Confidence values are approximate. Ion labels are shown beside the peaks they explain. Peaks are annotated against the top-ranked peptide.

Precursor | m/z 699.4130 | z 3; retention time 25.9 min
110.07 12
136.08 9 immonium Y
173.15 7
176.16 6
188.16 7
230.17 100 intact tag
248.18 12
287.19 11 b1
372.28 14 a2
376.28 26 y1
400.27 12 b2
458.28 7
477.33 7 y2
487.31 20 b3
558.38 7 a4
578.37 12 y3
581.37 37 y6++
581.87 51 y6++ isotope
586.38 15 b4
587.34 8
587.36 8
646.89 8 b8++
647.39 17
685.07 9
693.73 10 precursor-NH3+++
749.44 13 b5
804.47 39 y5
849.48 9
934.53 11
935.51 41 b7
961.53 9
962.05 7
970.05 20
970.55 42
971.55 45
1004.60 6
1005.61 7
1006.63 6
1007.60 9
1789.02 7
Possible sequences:
1) [TMT6plex]-GLSVYADK[TMT6plex]PETTK[TMT6plex] (high)
Calculated mass: 2095.2134 Da
Error: +1.8 ppm
Bonds covered: 10 of 12
From protein: Alpha-1-acid glycoprotein 1 (ORM1, P02763)
Observed mass: 2095.217 Da
Specificity: one end was not made by the enzyme
Order taken from the database: A6-D7, P9-E10

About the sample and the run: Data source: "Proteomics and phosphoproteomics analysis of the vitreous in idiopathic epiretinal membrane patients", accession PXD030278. The sample derives from Homo sapiens. Conditions of this sample: material: vitreous humor. The protease used was trypsin. Spectra were recorded on Orbitrap Exploris 480 using HCD fragmentation.